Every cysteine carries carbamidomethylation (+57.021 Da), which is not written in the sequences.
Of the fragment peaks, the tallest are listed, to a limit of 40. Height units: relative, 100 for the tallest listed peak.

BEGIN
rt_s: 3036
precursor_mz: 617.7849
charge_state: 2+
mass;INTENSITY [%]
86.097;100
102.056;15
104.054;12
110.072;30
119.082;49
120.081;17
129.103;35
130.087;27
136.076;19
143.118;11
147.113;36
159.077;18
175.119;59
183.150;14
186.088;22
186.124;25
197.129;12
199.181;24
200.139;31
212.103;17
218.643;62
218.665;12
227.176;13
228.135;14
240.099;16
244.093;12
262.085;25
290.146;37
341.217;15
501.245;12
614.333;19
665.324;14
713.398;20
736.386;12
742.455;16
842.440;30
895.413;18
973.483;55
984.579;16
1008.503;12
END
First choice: TCMEVLYYR (confidence 99%)
Molecular formula: C54H83N13O16S2; Calculated monoisotopic mass: 1233.5522 Da; Precursor error: +2.5 ppm; Protein: Proteasome subunit beta type-4 (Prosbeta7, Q9VNA5); Residues: 221-229; Species: Drosophila melanogaster; Measured neutral mass: 1233.555 Da; Order not fixed by the main ion series: T1-C2
Identified fragments: 86.097 (Imm-L/I) | 102.056 (Imm-E) | 104.054 (Imm-M) | 136.076 (Imm-Y) | 175.119 (y1) | 262.085 (b2) | 501.245 (y3) | 614.333 (y4) | 713.398 (y5) | 842.440 (y6) | 973.483 (y7)

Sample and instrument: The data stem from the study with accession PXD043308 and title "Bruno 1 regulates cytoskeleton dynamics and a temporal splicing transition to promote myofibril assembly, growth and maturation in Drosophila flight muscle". Sample organism: Drosophila melanogaster. Recorded for this sample: material: flight muscle. The peptides come from proteins digested with trypsin. Note that the data were acquired on Q Exactive HF with HCD fragmentation.